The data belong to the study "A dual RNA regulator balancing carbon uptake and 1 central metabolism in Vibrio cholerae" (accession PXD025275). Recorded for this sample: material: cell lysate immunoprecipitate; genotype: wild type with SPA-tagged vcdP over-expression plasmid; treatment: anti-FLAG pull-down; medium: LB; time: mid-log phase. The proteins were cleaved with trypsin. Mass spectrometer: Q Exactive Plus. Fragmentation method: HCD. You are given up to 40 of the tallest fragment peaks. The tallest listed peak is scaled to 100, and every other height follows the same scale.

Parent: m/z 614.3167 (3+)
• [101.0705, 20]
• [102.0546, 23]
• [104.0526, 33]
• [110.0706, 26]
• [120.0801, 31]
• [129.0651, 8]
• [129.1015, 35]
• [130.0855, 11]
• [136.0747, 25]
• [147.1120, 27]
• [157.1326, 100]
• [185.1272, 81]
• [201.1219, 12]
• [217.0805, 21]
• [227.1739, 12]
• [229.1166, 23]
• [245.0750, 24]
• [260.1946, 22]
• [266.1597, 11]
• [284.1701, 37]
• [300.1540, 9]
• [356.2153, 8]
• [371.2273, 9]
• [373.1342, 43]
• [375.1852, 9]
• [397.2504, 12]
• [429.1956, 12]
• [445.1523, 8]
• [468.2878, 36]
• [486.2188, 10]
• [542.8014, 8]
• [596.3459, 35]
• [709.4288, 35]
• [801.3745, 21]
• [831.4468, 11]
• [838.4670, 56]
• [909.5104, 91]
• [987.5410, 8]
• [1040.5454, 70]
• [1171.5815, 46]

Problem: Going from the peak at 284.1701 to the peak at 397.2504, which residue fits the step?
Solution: Peak-to-peak difference 113.0803; matches leucine or isoleucine (L/I), residue mass 113.0841.

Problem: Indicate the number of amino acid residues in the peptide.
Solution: Residue count: 16.

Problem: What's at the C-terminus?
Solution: The residue is lysine (K).

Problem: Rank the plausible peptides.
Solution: LAIDEQMMAEIQALHK (near certain)

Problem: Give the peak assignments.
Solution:
mz,ion
157.1326,a2
909.5104,y8
185.1272,b2
1040.5454,y9
838.4670,y7
1171.5815,y10
373.1342,internal DEQ
284.1701,y2
468.2878,y4
596.3459,y5
129.1015,y1-H2O
709.4288,y6
104.0526,immonium M
147.1120,y1
110.0706,immonium H
245.0750,internal DE
102.0546,immonium E
229.1166,internal ID
801.3745,b7
217.0805,internal DE-CO
101.0705,immonium Q
201.1219,internal ID-CO
429.1956,internal AIDE
397.2504,y3
130.0855,y1-NH3
266.1597,y2-H2O
486.2188,internal IDEQ
300.1540,internal AID